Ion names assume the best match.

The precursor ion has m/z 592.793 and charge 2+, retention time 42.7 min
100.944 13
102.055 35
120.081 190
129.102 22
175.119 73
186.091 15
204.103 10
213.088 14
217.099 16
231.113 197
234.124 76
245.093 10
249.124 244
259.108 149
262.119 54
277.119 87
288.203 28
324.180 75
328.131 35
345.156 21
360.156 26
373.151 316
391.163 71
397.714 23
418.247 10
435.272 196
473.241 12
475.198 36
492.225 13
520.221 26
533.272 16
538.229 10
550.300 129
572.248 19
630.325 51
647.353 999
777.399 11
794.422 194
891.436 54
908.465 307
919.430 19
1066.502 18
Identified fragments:
m/z 175.119: y1
m/z 288.203: y2
m/z 435.272: y3
m/z 550.300: y4
m/z 647.353: y5
m/z 324.180: y5++
m/z 794.422: y6
m/z 397.714: y6++
m/z 908.465: y7
m/z 277.119: b2
m/z 391.163: b3
m/z 538.229: b4
m/z 418.247: y3-NH3
m/z 533.272: y4-NH3
m/z 630.325: y5-NH3
m/z 777.399: y6-NH3
m/z 891.436: y7-NH3
m/z 259.108: b2-H2O
m/z 373.151: b3-H2O
m/z 520.221: b4-H2O
m/z 102.055: a1
m/z 249.124: a2
m/z 213.088: int. PD
m/z 234.124: int. FN-CO
m/z 262.119: int. FN
m/z 360.156: int. FPD
m/z 473.241: int. PDFL
m/z 120.081: immonium F
Sequences that fit: {"EFNFPDFLR": "99%"}
Matched intensity: 89% | Backbone bonds with an ion: 7 of 8 | Taxon: Methanococcus maripaludis

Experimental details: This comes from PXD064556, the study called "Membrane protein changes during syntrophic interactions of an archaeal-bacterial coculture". Organisms in this study: Nitratidesulfovibrio vulgaris str. Hildenborough and Methanococcus maripaludis S2. Protease for the digest: trypsin. Run on Orbitrap Exploris 480, fragmented with HCD.